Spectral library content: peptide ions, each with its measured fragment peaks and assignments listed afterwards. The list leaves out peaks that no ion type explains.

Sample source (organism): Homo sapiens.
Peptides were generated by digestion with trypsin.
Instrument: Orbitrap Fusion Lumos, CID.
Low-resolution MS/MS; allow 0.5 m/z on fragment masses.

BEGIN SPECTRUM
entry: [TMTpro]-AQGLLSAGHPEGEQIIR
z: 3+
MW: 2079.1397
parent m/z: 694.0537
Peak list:
471.18|10 "y8²⁺",
529.21|5 "y4",
539.58|9 "y9²⁺",
561.19|15 "b3",
562.15|7 "b3 M+1",
570.67|15 "b9²⁺",
647.66|12 "y12²⁺",
674.24|16 "b4",
715.44|7 "y6",
776.21|9 "b13²⁺",
787.40|6 "b5",
874.49|5 "b6",
941.42|100 "y8",
942.37|49 "y8 M+1",
953.64|14 "b16²⁺",
1002.49|32 "b8",
1003.56|7 "b8 M+1",
1078.56|7 "y9",
1135.48|7 "y10"
END SPECTRUM
Confidence: near certain

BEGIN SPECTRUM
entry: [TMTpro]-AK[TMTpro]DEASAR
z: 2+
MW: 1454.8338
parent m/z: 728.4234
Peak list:
404.21|23 "y4",
405.05|2 "y4 M+1",
515.21|7 "y5-H2O",
533.13|100 "y5",
534.02|6 "y5 M+1",
630.23|4 "y6-H2O",
719.54|68 "p-H2O²⁺",
808.52|6 "b2",
1052.60|24 "b4",
1053.59|3 "b4 M+1",
1080.61|7 "y7",
1263.61|5 "b7-H2O",
1281.57|21 "b7",
1282.59|5 "b7 M+1"
END SPECTRUM
Confidence: near certain

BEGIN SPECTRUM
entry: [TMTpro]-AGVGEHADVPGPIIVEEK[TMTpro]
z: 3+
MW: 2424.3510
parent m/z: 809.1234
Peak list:
428.20|13 "b6²⁺",
451.17|14 "y1",
514.22|23 "b3-H2O",
521.37|62 "b8²⁺",
570.64|47 "b9²⁺",
580.08|8 "y2",
643.51|100 "y9²⁺",
647.93|12 "b11²⁺",
692.73|10 "y10²⁺",
709.22|13 "y3",
752.86|21 "b13²⁺",
921.56|8 "y5",
922.55|4 "y5 M+1",
923.49|12 "b16²⁺",
1041.32|8 "b8",
1140.47|55 "b9",
1141.36|15 "b9 M+1",
1285.60|43 "y9",
1286.41|10 "y9 M+1"
END SPECTRUM
Confidence: near certain

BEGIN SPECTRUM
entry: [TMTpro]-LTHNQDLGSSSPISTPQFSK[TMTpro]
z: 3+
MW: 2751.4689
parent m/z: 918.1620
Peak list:
455.85|17 "y5²⁺",
507.25|12 "b6²⁺",
538.31|20 "y2",
549.93|13 "y7²⁺",
563.80|29 "b7²⁺",
655.29|16 "y9²⁺",
679.40|9 "b10²⁺",
685.43|10 "y3",
713.78|52 "b11-H2O²⁺",
722.81|53 "b11²⁺",
771.24|12 "b12²⁺",
813.92|13 "y13²⁺",
819.08|16 "b13-H2O²⁺",
827.91|73 "b13²⁺",
871.46|38 "b14²⁺",
910.43|100 "y5",
911.29|13 "y5 M+1",
1013.44|7 "b6",
1034.39|5 "b17²⁺",
1048.90|14 "y17²⁺",
1098.48|46 "y7",
1099.58|20 "y7 M+1",
1108.11|10 "b18²⁺",
1151.44|9 "b19²⁺",
1270.57|10 "b9",
1308.70|37 "y9",
1309.65|23 "y9 M+1",
1395.65|10 "y10",
1444.66|13 "b11",
1723.82|10 "b14-H2O",
1824.84|9 "b15-H2O"
END SPECTRUM
Confidence: near certain